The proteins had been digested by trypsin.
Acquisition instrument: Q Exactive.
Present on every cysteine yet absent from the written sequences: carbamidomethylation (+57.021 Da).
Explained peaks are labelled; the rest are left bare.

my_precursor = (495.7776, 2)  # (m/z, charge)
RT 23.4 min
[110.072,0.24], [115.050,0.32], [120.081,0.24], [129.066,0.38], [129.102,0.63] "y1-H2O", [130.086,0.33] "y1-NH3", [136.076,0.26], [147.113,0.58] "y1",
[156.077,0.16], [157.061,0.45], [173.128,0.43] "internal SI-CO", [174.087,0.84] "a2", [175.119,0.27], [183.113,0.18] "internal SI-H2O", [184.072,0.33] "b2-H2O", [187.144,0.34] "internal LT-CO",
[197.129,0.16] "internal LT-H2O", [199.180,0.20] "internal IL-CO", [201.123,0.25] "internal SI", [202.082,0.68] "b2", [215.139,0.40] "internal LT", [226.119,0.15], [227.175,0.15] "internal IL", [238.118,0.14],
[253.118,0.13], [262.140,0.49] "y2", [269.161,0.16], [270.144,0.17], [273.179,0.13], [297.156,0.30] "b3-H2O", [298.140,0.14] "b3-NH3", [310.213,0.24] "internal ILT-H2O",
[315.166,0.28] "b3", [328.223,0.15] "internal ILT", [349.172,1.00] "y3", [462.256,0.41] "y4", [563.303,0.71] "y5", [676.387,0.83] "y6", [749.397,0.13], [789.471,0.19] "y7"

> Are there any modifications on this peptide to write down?
No, none to report.

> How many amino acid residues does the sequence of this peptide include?
It has 9 residues.

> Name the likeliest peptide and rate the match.
1. NSILTLSDK | firm

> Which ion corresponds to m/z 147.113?
What appears at m/z 147.113 is y1, namely the last residue (K), charge 1+.

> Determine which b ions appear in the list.
b2 and b3.

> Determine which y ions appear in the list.
y1, y2, y3, y4, y5, y6 and y7.